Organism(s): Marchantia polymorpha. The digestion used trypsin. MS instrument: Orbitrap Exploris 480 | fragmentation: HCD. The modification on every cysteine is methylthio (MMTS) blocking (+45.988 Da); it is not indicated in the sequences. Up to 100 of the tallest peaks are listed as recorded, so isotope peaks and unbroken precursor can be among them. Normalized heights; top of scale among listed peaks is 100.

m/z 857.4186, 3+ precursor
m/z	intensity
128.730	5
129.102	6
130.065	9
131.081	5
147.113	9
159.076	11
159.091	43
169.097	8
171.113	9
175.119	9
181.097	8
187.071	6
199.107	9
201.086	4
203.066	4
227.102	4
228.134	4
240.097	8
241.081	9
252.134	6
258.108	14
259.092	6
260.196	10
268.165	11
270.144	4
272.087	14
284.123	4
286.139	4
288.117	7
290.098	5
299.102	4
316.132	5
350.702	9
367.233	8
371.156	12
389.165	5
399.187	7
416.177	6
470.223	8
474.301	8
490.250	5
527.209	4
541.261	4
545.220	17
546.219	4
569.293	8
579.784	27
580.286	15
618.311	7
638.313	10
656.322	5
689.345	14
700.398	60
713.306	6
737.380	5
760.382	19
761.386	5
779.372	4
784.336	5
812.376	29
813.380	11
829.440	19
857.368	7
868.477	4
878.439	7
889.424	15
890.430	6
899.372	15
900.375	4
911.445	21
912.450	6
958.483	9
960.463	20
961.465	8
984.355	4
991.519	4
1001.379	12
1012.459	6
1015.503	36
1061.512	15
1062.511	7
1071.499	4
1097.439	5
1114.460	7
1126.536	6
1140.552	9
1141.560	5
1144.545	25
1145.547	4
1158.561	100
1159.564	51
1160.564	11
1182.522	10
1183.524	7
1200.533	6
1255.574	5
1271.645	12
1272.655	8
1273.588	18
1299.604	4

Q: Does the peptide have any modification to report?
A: Nope.

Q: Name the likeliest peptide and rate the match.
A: SAEQEPAVVSDSVLPTAEAAQDDIK (99%)

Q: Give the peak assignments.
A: [(129.102, "y1-H2O"), (131.081, "a2"), (147.113, "y1"), (159.076, "b2"), (169.097, "int. PA"), (171.113, "int. AV"), (181.097, "int. PT-H2O"), (199.107, "int. PT"), (201.086, "int. AE"), (203.066, "int. SD"), (227.102, "int. EP"), (240.097, "int. EQ-H2O"), (252.134, "int. PTA-H2O"), (258.108, "int. EQ"), (260.196, "y2"), (268.165, "int. PAV"), (270.144, "int. PTA"), (272.087, "int. SDS-H2O"), (288.117, "b3"), (290.098, "int. SDS"), (367.233, "int. PAVV"), (389.165, "int. VSDS"), (399.187, "int. PTAE"), (416.177, "b4"), (470.223, "int. PTAEA"), (490.250, "y4"), (527.209, "b5-H2O"), (541.261, "int. PTAEAA"), (545.220, "b5"), (546.219, "b5 iso1"), (569.293, "int. PAVVSD"), (579.784, "y11++"), (580.286, "y11++ iso1"), (618.311, "y5"), (689.345, "y6"), (713.306, "b7"), (760.382, "y7"), (761.386, "y7 iso1"), (812.376, "b8"), (813.380, "b8 iso1"), (889.424, "y8"), (890.430, "y8 iso1"), (911.445, "b9"), (912.450, "b9 iso1"), (960.463, "y9"), (961.465, "y9 iso1"), (1061.512, "y10"), (1062.511, "y10 iso1"), (1140.552, "y11-H2O"), (1141.560, "y11-H2O iso1"), (1158.561, "y11"), (1159.564, "y11 iso1"), (1160.564, "y11 iso2"), (1182.522, "b12-H2O"), (1183.524, "b12-H2O iso1"), (1200.533, "b12"), (1271.645, "y12"), (1272.655, "y12 iso1"), (1299.604, "b13")]
Likely interfering peptide: LNNDDQDADLWEEGEEPETVVR [z=3] - y1 175.119, b2 228.134, y4 474.301, y6 700.398, y7 829.440, y8 958.483, b9 1001.379, y9 1015.503, b10 1114.460, y10 1144.545, y11 1273.588